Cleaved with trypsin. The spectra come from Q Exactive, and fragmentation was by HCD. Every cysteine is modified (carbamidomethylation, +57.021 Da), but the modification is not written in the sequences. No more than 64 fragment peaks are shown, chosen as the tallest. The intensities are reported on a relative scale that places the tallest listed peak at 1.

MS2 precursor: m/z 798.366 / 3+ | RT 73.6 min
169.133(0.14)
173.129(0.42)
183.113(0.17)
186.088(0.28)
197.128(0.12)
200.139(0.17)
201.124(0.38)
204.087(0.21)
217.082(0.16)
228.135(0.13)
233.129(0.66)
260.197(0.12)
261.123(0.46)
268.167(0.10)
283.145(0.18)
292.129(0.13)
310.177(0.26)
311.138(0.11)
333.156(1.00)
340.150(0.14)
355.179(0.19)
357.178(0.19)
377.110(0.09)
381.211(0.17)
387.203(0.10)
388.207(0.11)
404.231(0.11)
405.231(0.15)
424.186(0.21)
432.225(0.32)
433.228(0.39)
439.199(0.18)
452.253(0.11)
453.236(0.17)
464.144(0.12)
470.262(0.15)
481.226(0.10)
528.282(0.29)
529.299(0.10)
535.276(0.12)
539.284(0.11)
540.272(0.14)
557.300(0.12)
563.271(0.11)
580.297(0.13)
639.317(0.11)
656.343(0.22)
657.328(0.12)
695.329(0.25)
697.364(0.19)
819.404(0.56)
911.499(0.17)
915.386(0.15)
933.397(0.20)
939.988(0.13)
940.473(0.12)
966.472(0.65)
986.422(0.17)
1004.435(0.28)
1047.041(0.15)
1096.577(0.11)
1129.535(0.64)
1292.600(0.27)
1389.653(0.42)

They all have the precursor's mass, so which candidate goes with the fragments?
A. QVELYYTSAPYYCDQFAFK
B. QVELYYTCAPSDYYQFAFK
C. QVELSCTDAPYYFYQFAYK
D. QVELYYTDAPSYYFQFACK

Chosen: C (QVELSCTDAPYYFYQFAYK). Tally of matched b and y ions: 5 for A, 5 for B, 15 for C and 3 for D.

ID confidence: near certain, 99%
Labelled peaks: 173.129 internal-LS-28, 183.113 internal-LS-18, 200.139 a2, 201.124 internal-LS, 217.082 internal-TD, 228.135 b2, 233.129 internal-PY-28, 261.123 internal-PY, 283.145 internal-YF-28, 292.129 internal-YQ, 310.177 y2, 311.138 internal-YF, 340.150 b3-17, 357.178 b3, 377.110 internal-CTD, 381.211 y3, 424.186 internal-PYY, 439.199 internal-FYQ, 452.253 b4-18, 453.236 b4-17, 464.144 internal-SCTD, 470.262 b4, 528.282 y4, 539.284 b5-18, 540.272 b5-17, 639.317 y5-17, 656.343 y5, 695.329 y10^2, 819.404 y6, 915.386 b8-18, 933.397 b8, 966.472 y7, 986.422 b9-18, 1004.435 b9, 1129.535 y8, 1292.600 y9, 1389.653 y10